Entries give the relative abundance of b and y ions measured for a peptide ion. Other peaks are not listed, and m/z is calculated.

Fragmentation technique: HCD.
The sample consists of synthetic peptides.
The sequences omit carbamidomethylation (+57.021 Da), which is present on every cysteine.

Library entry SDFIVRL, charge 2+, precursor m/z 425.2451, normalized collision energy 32
132.102/30 "y1";
203.066/280 "b2";
288.203/110 "y2";
350.135/110 "b3";
387.271/1000 "y3";
500.355/800 "y4";
647.424/900 "y5";
762.451/120 "y6"

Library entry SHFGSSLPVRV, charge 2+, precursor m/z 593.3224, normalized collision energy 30
118.086/20 "y1";
225.098/1000 "b2";
274.187/10 "y2";
372.167/310 "b3";
429.188/40 "b4";
470.309/110 "y4";
516.220/20 "b5";
534.783/40 "b10^2";
549.806/180 "y10^2";
583.393/40 "y5";
603.252/10 "b6";
670.425/70 "y6";
716.336/30 "b7";
757.457/80 "y7";
814.478/480 "y8";
961.547/830 "y9"

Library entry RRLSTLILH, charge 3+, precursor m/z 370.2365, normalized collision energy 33
156.077/1000 "y1";
157.108/20 "b2^2";
257.166/10 "b4^2";
269.161/80 "y2";
307.690/150 "b5^2";
364.232/380 "b6^2";
382.245/20 "y3";
420.774/330 "b7^2";
477.316/80 "b8^2";
495.329/10 "y4";
614.373/20 "b5";
727.457/150 "b6";
840.541/60 "b7"

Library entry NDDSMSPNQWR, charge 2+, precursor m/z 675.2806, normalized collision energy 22
175.119/130 "y1";
230.077/350 "b2";
345.104/180 "b3";
361.198/170 "y2";
432.136/300 "b4";
489.257/80 "y3";
563.177/140 "b5";
603.300/30 "y4";
618.259/20 "y10^2";
650.209/230 "b6";
700.353/1000 "y5";
787.385/970 "y6";
918.425/300 "y7";
989.363/60 "b9";
1005.457/280 "y8";
1120.484/280 "y9";
1235.511/20 "y10"

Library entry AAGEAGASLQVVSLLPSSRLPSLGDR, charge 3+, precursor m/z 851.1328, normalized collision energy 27
143.081/110 "b2";
175.119/90 "y1";
200.103/160 "b3";
329.146/310 "b4";
400.183/140 "b5";
457.204/110 "b6";
528.241/100 "b7";
592.823/240 "y11^2";
615.273/40 "b8";
644.336/20 "y6";
649.365/100 "y12^2";
705.907/50 "y13^2";
728.357/30 "b9";
749.423/190 "y14^2";
798.957/290 "y15^2";
848.491/270 "y16^2";
856.416/30 "b10";
912.521/480 "y17^2";
913.521/210 "y8";
955.484/30 "b11";
969.063/310 "y18^2";
1012.579/750 "y19^2";
1048.097/260 "y20^2";
1076.608/1000 "y21^2";
1103.115/20 "b23^2";
1112.126/620 "y22^2";
1176.648/30 "y23^2";
1205.158/120 "y24^2"

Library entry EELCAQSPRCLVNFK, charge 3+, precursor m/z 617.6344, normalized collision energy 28
147.113/120 "y1";
254.150/20 "y4^2";
259.092/180 "b2";
294.181/70 "y2";
372.177/40 "b3";
408.224/70 "y3";
517.284/130 "y8^2";
560.800/360 "y9^2";
624.830/390 "y10^2";
660.348/960 "y11^2";
740.363/1000 "y12^2";
796.905/450 "y13^2";
852.895/40 "b14^2";
861.427/50 "y14^2"

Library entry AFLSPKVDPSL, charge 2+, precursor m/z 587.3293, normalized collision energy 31
132.102/280 "y1";
219.113/1000 "b2";
219.134/130 "y2";
316.187/290 "y3";
332.197/220 "b3";
378.219/110 "y7^2";
419.229/110 "b4";
431.214/80 "y4";
658.377/80 "y6";
743.445/50 "b7";
755.430/940 "y7";
842.462/780 "y8";
858.472/450 "b8";
955.546/510 "y9";
1042.557/120 "b10"